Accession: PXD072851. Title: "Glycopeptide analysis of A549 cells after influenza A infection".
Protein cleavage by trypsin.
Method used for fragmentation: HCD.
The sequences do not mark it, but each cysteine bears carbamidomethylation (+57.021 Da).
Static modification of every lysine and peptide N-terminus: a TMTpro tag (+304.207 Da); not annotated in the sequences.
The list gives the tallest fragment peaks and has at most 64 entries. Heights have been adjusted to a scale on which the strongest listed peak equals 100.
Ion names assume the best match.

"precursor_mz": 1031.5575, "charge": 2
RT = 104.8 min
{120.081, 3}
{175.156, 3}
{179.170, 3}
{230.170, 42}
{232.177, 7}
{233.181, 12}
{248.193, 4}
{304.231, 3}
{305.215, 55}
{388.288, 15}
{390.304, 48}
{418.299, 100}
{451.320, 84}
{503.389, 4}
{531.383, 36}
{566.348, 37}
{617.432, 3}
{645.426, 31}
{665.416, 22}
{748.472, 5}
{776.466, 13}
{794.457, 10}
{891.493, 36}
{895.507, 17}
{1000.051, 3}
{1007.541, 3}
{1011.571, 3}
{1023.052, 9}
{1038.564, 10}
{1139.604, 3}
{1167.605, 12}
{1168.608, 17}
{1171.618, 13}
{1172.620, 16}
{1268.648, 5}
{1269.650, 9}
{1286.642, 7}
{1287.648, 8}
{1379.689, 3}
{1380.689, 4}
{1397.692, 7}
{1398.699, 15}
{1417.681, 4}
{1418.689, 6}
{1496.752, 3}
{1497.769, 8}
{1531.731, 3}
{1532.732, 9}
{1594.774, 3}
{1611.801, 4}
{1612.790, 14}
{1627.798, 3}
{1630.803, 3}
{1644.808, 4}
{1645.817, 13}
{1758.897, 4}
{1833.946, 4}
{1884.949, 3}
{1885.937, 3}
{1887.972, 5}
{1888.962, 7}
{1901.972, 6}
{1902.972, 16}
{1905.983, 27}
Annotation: 120.081 = immonium F, 305.215 = tag ion, 390.304 = a(1), 418.299 = b(1), 451.320 = y(1), 503.389 = a(2), 531.383 = b(2), 566.348 = y(2), 617.432 = a(3), 645.426 = b(3), 665.416 = y(3), 748.472 = a(4), 776.466 = b(4), 794.457 = y(4), 891.493 = b(5), 895.507 = y(5), 1038.564 = b(6), 1139.604 = a(7), 1167.605 = b(7), 1168.608 = b(7) isotope, 1171.618 = y(7), 1172.620 = y(7) isotope, 1268.648 = b(8), 1286.642 = y(8), 1287.648 = y(8) isotope, 1379.689 = b(9)-H2O, 1380.689 = b(9)-H2O isotope, 1397.692 = b(9), 1417.681 = y(9), 1418.689 = y(9) isotope, 1496.752 = b(10), 1531.731 = y(10), 1594.774 = b(11)-NH3, 1611.801 = b(11), 1627.798 = y(11)-NH3, 1644.808 = y(11)
Assignment: ILNMDFETEVDK
Certainty: secure
Monoisotopic mass: 2061.0949 Da
Mass error: +2.7 ppm
Intensity explained: 72%
Bond coverage: 11 of 11
Source protein: Probable ATP-dependent RNA helicase DDX47 (DDX47, Q9H0S4)
Location: 179-190
Taxon: Homo sapiens